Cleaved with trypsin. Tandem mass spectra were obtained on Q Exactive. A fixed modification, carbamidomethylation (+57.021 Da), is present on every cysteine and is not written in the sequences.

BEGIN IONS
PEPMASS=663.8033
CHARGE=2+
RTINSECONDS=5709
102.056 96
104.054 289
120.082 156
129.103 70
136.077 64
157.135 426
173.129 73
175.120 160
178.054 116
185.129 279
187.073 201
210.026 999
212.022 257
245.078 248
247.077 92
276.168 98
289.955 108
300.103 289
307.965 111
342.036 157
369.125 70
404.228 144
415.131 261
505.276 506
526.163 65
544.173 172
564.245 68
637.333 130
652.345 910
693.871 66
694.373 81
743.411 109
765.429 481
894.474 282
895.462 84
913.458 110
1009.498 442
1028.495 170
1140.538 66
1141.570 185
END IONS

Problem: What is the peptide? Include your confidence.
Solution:
1) EGMDELFTQTR | almost certain, 99%

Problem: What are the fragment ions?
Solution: 652.345 [y5], 505.276 [y4], 765.429 [y6], 1009.498 [y8], 104.054 [immonium M], 300.103 [b3-18], 894.474 [y7], 415.131 [b4-18], 245.078 [internal-DE], 187.073 [b2], 544.173 [b5-18], 175.120 [y1], 120.082 [immonium F], 404.228 [y3], 276.168 [y2], 102.056 [a1], 247.077 [internal-MD], 1140.538 [y9]

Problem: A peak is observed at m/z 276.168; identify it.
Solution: The peak at m/z 276.168 belongs to y2, i.e. the last 2 residues (TR), charge 1+.

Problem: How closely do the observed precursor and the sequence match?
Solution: The theoretical m/z is 663.8034, which gives an error of -0.1 ppm.

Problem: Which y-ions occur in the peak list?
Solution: y1, y2, y3, y4, y5, y6, y7, y8 and y9.

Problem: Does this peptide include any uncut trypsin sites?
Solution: Missed sites: 0.